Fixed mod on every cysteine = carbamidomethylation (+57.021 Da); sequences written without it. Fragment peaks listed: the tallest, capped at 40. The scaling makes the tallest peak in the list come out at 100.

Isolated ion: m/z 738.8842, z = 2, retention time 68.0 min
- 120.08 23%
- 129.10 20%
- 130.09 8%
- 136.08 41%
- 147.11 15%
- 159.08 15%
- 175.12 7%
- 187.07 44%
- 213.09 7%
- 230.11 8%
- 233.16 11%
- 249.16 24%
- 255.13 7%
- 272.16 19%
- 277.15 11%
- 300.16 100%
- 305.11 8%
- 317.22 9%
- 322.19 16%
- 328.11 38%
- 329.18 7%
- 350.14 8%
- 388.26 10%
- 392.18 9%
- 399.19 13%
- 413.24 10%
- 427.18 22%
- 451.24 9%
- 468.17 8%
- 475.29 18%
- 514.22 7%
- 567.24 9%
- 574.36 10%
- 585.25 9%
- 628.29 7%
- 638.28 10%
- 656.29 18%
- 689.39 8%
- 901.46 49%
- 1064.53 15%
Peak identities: y1 = 147.11, y3 = 317.22, y4 = 388.26, y5 = 475.29, y6 = 574.36, y7 = 689.39, y9 = 901.46, y9²⁺ = 451.24, y10 = 1064.53, b2 = 187.07, b3 = 300.16, b4 = 413.24, y1-H2O = 129.10, y1-NH3 = 130.09, a2 = 159.08, a3 = 272.16, internal PD = 213.09, internal SAA = 230.11, internal LY-CO = 249.16, internal LY = 277.15, internal PDD = 328.11, internal VSAA = 329.18, internal PDDV = 427.18, internal PDDVS = 514.22, internal PDDVSA = 585.25, imm(Y) = 136.08
Peptide: DAILYPDDVSAAVK (confident)
Calculated mass: 1475.7508 Da
Bond coverage: 10 of 13
Protein: Conserved domain protein (TDE_2566, Q73JZ9)
Location: 74-87
Species: Treponema denticola
Stretches of unproven order: D1-A2, P6-D7, A12-V13

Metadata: Source organism: Treponema denticola ATCC 35405. Label-free proteomics of Treponema denticola outer membrane vesicles and cellular fractions to localise outer membrane proteins and lipoproteins. Whole cell samples are compared with other fractions across replicates. Conditions of this sample: strain: ATCC 35405. Protease for the digest: trypsin. Instrument: Q Exactive; fragmentation: HCD.